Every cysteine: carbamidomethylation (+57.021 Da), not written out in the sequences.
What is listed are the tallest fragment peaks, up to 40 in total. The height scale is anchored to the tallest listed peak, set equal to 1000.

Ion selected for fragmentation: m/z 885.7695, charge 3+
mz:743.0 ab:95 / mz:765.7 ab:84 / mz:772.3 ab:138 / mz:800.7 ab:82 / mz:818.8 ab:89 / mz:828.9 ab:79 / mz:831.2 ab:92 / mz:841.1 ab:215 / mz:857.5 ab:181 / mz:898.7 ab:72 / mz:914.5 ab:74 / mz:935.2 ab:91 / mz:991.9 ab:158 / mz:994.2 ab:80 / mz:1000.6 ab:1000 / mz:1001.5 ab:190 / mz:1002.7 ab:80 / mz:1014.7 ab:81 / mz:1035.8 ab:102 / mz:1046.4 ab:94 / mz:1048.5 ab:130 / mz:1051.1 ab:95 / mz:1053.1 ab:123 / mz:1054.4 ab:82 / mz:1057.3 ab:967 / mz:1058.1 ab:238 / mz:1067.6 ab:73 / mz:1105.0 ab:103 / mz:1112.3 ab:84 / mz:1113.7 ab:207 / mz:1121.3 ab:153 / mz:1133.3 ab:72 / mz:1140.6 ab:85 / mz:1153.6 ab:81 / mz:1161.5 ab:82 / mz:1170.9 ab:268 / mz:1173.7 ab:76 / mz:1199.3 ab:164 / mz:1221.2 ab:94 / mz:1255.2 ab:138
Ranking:
1. DSLNLIGDFLETNTNLANQNAVLK + a calcium ion in place of two protons (+37.947 Da) (site open) (tentative, 40%)
2. something else (tentative, 60%)
Measured neutral mass: 2654.287 Da
Peak assignments: 841.1 -> y15²⁺ | 857.5 -> y8 | 914.5 -> y16²⁺ | 1000.6 -> y18²⁺ | 1057.3 -> y19²⁺ | 1067.6 -> y10-NH3 | 1113.7 -> y20²⁺ or b20²⁺ | 1170.9 -> y21²⁺ | 1255.2 -> b23²⁺

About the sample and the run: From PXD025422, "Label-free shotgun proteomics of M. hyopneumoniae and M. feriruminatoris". Species listed for the study: Mesomycoplasma hyopneumoniae 232 and Mycoplasma feriruminatoris. Whole-proteome label-free shotgun comparison of a slow-growing mycoplasma (M. hyopneumoniae) and a fast-growing one (M. feriruminatoris) to study proteome features linked to growth rate. Cells of each species were grown in their own medium, lysed with urea or SDS buffer, with two biological replicates per condition and species. Protein cleavage by trypsin. Fragmentation: CID; instrument: LTQ Orbitrap Velos. MS2 resolution: low (0.5 m/z tolerance).